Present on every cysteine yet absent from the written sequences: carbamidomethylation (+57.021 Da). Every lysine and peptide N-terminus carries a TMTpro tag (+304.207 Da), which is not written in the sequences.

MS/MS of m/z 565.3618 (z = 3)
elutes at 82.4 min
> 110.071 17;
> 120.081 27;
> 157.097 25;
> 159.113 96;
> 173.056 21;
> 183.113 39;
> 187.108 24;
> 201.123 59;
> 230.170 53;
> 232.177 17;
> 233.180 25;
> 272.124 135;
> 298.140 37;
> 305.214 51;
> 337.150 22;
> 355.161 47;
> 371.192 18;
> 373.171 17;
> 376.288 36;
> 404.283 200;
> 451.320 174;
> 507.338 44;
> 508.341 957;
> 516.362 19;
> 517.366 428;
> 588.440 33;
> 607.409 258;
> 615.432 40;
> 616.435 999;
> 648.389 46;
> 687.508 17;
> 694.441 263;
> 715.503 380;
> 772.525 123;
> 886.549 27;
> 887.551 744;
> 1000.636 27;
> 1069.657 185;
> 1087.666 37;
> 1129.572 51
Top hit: VIVVGDLSVGK [0.99]
Chemical formula: C65[13C]14H138N14[15N]4O21 | Theoretical neutral mass: 1693.0635 Da | Precursor mass error: +0.0 ppm | Bond coverage: 10 of 10 | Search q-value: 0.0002
Fragment assignments: [(157.097, "VG internal"), (159.113, "SV-CO internal"), (173.056, "GD internal"), (183.113, "LS-H2O internal"), (187.108, "SV internal"), (201.123, "LS internal"), (272.124, "VGD internal"), (305.214, "intact tag"), (371.192, "VVGD internal"), (373.171, "GDLS internal"), (376.288, "a1"), (404.283, "b1"), (451.320, "y1"), (508.341, "y2"), (517.366, "b2"), (588.440, "a3"), (607.409, "y3"), (616.435, "b3"), (687.508, "a4"), (694.441, "y4"), (715.503, "b4"), (772.525, "b5"), (887.551, "b6"), (1000.636, "b7"), (1069.657, "b8-H2O"), (1087.666, "b8")]

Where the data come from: Taxon: Rattus norvegicus. Conditions of this sample: material: hippocampus; time: young adult (8 weeks old at start); tmt mix: ethanol gavage and water gavage rats; fraction: 14. For digestion, trypsin was used. Note that the instrument was Q Exactive HF.